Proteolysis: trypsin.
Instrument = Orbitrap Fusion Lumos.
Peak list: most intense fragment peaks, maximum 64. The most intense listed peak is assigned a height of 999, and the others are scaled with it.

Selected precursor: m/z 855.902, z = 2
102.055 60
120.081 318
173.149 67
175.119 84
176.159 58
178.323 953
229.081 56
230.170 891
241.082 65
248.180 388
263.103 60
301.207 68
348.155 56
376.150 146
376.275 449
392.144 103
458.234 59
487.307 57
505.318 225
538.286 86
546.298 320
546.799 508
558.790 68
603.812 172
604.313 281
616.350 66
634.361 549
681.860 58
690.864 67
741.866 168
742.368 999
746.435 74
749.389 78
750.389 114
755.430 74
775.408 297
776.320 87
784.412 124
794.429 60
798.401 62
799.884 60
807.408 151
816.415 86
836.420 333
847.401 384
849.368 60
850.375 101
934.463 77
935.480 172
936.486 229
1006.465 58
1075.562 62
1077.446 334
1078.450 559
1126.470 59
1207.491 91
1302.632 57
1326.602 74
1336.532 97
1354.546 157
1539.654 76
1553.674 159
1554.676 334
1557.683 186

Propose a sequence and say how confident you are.
(ac)-ADFEDRVSDEEK(tmt)
How sure: confident, 99%
Competing matches: n/a

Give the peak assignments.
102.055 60 imm. E
120.081 318 imm. F
173.149 67 unknown
175.119 84 unknown
176.159 58 unknown
178.323 953 unknown
229.081 56 b2
230.170 891 intact tag
241.082 65 unknown
248.180 388 unknown
263.103 60 unknown
301.207 68 unknown
348.155 56 a3
376.150 146 b3
376.275 449 y1
392.144 103 internal DFE
458.234 59 internal DRVS
487.307 57 y2-H2O
505.318 225 y2
538.286 86 unknown
546.298 320 y7²⁺
546.799 508 unknown
558.790 68 unknown
603.812 172 y8²⁺
604.313 281 unknown
616.350 66 y3-H2O
634.361 549 y3
681.860 58 unknown
690.864 67 unknown
741.866 168 y10²⁺
742.368 999 unknown
746.435 74 unknown
749.389 78 y4
750.389 114 unknown
755.430 74 unknown
775.408 297 unknown
776.320 87 b6
784.412 124 unknown
794.429 60 unknown
798.401 62 unknown
799.884 60 unknown
807.408 151 unknown
816.415 86 unknown
836.420 333 y5
847.401 384 unknown
849.368 60 unknown
850.375 101 unknown
934.463 77 unknown
935.480 172 y6
936.486 229 unknown
1006.465 58 unknown
1075.562 62 unknown
1077.446 334 b9
1078.450 559 unknown
1126.470 59 unknown
1207.491 91 unknown
1302.632 57 unknown
1326.602 74 unknown
1336.532 97 unknown
1354.546 157 unknown
1539.654 76 unknown
1553.674 159 unknown
1554.676 334 unknown
1557.683 186 unknown

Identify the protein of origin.
F-actin-capping protein subunit alpha-1 (Capza1, P47753), residues 2 to 13.

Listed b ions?
b2, b3, b6 and b9.